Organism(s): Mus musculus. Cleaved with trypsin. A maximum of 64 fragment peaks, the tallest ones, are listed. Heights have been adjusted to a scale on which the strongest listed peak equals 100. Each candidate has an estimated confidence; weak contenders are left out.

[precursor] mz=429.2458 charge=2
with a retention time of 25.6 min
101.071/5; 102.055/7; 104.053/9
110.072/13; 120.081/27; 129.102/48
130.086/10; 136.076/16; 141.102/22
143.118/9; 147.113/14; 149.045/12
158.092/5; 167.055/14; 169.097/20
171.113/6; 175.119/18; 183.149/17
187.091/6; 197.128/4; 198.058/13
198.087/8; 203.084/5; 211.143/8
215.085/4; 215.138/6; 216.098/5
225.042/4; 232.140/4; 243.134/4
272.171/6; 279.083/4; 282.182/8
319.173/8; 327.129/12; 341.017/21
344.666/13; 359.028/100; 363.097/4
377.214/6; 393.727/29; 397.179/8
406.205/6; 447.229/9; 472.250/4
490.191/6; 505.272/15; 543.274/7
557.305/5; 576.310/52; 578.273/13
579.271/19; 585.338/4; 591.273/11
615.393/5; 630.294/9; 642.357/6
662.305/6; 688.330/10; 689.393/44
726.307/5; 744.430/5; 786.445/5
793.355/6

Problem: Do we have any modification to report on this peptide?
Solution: No, there is none to report.

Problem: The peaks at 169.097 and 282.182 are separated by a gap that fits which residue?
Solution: The spacing comes out at 113.085. That corresponds to leucine or isoleucine (L/I), residue mass 113.084.

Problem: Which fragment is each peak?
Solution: 576.31 = y5; 689.39 = y6; 393.73 = y7++; 141.10 = a2; 169.10 = b2; 175.12 = y1; 505.27 = y4; 282.18 = b3; 377.21 = y3; 158.09 = y1-NH3; 786.45 = y7; 101.07 = imm(Q)

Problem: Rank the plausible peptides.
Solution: {"APLAQTTR": "firm, 99%"}

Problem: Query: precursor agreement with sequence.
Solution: m/z (calc) = 429.2456; error = +0.4 ppm.

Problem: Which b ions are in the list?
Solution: b2 and b3.